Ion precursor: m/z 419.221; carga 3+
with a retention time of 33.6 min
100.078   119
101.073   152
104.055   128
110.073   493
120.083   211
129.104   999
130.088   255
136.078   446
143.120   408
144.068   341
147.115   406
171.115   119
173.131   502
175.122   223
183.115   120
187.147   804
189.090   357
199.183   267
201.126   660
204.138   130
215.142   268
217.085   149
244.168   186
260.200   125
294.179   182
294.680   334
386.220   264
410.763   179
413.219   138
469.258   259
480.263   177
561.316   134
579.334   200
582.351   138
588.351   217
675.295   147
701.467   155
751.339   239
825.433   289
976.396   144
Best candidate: DTTIDQLGHAGK, 90%
PTMs: none
Calculated monoisotopic mass: 1254.6204 Da
Explained intensity: 33%
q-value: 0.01
Annotation: 101.07 Q immonium, 110.07 H immonium, 129.10 y1-18, 130.09 y1-17, 147.12 y1, 189.09 a2, 204.14 y2, 217.09 b2, 413.22 y8^2+, 469.26 y5, 825.43 y8

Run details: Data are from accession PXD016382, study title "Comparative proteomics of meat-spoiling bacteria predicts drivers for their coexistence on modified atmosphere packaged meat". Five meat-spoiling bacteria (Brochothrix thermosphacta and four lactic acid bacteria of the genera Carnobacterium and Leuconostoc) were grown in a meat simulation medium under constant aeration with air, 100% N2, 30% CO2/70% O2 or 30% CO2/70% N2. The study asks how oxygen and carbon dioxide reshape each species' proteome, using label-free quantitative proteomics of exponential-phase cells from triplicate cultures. Recorded for this sample: material: bacterial cells; medium: meat simulation medium; time: exponential growth phase. Protein cleavage by trypsin. The mass spectrometer used was Q Exactive HF-X, with HCD as the fragmentation method.